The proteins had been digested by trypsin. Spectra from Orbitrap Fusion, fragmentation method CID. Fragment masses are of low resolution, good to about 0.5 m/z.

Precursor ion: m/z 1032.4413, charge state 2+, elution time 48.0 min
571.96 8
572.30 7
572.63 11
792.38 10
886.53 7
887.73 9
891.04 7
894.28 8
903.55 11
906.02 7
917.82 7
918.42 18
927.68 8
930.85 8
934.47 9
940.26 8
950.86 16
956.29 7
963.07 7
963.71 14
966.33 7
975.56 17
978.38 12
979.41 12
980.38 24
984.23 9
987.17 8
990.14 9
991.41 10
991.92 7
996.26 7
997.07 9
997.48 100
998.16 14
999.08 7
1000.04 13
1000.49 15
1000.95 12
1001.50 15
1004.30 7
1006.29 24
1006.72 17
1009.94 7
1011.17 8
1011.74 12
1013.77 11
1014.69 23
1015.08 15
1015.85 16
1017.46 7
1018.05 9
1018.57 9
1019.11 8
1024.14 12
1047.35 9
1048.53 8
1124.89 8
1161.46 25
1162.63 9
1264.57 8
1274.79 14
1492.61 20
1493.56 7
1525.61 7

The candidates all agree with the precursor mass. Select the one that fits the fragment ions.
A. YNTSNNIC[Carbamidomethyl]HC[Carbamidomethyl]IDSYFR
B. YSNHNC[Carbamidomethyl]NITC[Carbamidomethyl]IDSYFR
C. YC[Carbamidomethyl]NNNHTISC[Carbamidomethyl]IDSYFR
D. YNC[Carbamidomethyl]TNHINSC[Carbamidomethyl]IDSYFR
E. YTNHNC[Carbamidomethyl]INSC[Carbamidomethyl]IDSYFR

Choose D, YNC[Carbamidomethyl]TNHINSC[Carbamidomethyl]IDSYFR.

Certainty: 99%
What each peak is: 572.30 is y4; 886.53 is b7-17; 894.28 is y14^2; 903.55 is b7; 1000.49 is b8-17; 1017.46 is b8; 1047.35 is y8; 1161.46 is y9; 1162.63 is y9 M+1; 1264.57 is b10; 1274.79 is y10; 1492.61 is b12; 1493.56 is b12 M+1